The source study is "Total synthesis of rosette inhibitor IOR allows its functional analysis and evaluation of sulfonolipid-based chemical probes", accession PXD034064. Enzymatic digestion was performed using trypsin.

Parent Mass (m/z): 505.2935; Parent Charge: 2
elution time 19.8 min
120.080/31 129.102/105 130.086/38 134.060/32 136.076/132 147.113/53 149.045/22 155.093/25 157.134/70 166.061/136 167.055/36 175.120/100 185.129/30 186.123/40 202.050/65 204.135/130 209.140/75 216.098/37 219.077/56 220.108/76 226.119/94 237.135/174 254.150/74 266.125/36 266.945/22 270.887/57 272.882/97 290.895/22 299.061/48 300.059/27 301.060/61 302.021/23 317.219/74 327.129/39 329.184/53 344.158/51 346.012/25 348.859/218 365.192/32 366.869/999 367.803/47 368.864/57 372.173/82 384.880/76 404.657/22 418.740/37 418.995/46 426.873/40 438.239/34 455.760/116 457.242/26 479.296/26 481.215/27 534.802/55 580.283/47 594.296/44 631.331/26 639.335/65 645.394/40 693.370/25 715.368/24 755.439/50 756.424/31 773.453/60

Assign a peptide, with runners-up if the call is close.
VHQSQILGK
Est. probability: 99%

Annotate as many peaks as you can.
129.102 → y1-H2O
130.086 → y1-NH3
147.113 → y1
186.123 → y2-H2O
204.135 → y2
209.140 → a2
237.135 → b2
317.219 → y3
329.184 → internal-SQI
344.158 → internal-QSQ
365.192 → b3
455.760 → y8(2+)
457.242 → internal-QSQI
481.215 → internal-HQSQ
580.283 → b5
645.394 → y6
693.370 → b6
755.439 → y7-H2O
756.424 → y7-NH3
773.453 → y7

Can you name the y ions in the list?
y1, y2, y3, y6, y7 and y8.

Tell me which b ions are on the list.
b2, b3, b5 and b6.